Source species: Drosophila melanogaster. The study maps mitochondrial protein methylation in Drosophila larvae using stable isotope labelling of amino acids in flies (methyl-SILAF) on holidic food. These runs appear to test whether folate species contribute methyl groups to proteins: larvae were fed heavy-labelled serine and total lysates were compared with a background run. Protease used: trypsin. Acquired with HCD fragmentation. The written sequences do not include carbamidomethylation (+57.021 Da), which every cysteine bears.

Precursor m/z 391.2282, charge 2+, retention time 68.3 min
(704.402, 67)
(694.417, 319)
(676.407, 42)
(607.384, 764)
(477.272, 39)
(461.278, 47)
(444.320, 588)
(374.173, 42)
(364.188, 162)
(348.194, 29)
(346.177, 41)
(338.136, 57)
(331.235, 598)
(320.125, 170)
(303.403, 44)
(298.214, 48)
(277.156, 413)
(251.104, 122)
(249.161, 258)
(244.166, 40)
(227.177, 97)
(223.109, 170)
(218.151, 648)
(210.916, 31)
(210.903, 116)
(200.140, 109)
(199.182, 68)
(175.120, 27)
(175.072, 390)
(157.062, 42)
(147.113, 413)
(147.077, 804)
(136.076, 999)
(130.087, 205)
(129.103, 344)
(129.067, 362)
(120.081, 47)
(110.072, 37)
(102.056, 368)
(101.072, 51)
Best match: SSYLLAK
ID confidence: secure
Modifications: none
Mass error: +4.7 ppm
Cleavages seen: 6 of 6
From protein: Dehydrogenase/reductase 4 (Dhrs4, Q9VRJ4)
Organism: Drosophila melanogaster
Observed mass: 780.442 Da
Stretches of unproven order: none
Ions assigned:
(704.402, 67) "none"
(694.417, 319) "y6"
(676.407, 42) "y6-H2O"
(607.384, 764) "y5"
(477.272, 39) "int SYLL"
(461.278, 47) "int YLLA"
(444.320, 588) "y4"
(374.173, 42) "none"
(364.188, 162) "int SYL"
(348.194, 29) "none"
(346.177, 41) "int SYL-H2O"
(338.136, 57) "b3"
(331.235, 598) "y3"
(320.125, 170) "b3-H2O"
(303.403, 44) "none"
(298.214, 48) "int LLA"
(277.156, 413) "int YL"
(251.104, 122) "int SY"
(249.161, 258) "int YL-CO"
(244.166, 40) "none"
(227.177, 97) "int LL"
(223.109, 170) "int SY-CO"
(218.151, 648) "y2"
(210.916, 31) "none"
(210.903, 116) "none"
(200.140, 109) "y2-H2O"
(199.182, 68) "int LL-CO"
(175.120, 27) "none"
(175.072, 390) "b2"
(157.062, 42) "b2-H2O"
(147.113, 413) "y1"
(147.077, 804) "a2"
(136.076, 999) "Imm-Y"
(130.087, 205) "y1-NH3"
(129.103, 344) "y1-H2O"
(129.067, 362) "none"
(120.081, 47) "none"
(110.072, 37) "none"
(102.056, 368) "none"
(101.072, 51) "none"